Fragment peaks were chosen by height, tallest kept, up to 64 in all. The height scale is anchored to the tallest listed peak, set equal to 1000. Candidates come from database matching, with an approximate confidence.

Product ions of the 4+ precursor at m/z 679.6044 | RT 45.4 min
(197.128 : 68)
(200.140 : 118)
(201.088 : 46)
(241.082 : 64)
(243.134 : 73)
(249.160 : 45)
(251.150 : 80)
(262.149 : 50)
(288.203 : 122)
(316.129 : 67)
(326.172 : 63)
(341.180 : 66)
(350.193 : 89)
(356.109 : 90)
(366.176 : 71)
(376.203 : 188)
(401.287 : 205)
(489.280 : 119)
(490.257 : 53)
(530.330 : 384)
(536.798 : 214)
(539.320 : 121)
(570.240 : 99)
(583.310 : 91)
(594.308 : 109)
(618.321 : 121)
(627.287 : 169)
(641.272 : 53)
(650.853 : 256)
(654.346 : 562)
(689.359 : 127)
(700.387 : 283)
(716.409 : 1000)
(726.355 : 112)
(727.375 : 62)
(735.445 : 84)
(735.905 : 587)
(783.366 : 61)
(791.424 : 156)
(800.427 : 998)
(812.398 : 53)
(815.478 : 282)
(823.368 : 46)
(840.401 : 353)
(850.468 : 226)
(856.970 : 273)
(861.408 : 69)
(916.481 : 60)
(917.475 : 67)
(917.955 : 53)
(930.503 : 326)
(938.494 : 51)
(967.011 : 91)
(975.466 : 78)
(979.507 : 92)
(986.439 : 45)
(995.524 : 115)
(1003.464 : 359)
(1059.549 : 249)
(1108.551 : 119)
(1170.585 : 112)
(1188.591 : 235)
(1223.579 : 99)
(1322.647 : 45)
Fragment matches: {"y14^2+": 800.43, "y13^2+": 735.91, "b9": 1003.46, "b8": 840.40, "y12^2+": 700.39, "y15^2+": 856.97, "y11^2+": 650.85, "y9^2+": 536.80, "b5": 627.29, "y14-18^2+": 791.42, "y6": 689.36, "y5": 618.32, "y4": 489.28, "y18^2+": 995.52, "b6": 726.36, "y10-17": 1170.59, "y10^2+": 594.31, "y17^2+": 967.01, "b2": 251.15, "a9": 975.47, "internal IE": 243.13, "b3": 366.18, "y8": 916.48, "y16^2+": 938.49, "y2": 262.15, "b8-17": 823.37, "internal EA": 201.09, "b9-17": 986.44}
Best hit: LHDFNVGGYIEAVLDRNLAENISR (0.99)
Modified residues: none; Calculated monoisotopic mass: 2714.3776 Da; Bond coverage: 18 of 23; Stretches of unproven order: L1-H2, F4-N5, N17-L18, N21-I22, S23-R24

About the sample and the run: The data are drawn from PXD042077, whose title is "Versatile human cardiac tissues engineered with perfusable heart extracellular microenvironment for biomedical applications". The sample derives from Sus scrofa domesticus. The sample: material: decellularized heart extracellular matrix hydrogel. The peptides result from digestion with trypsin. Recorded with HCD fragmentation (instrument: Q Exactive HF).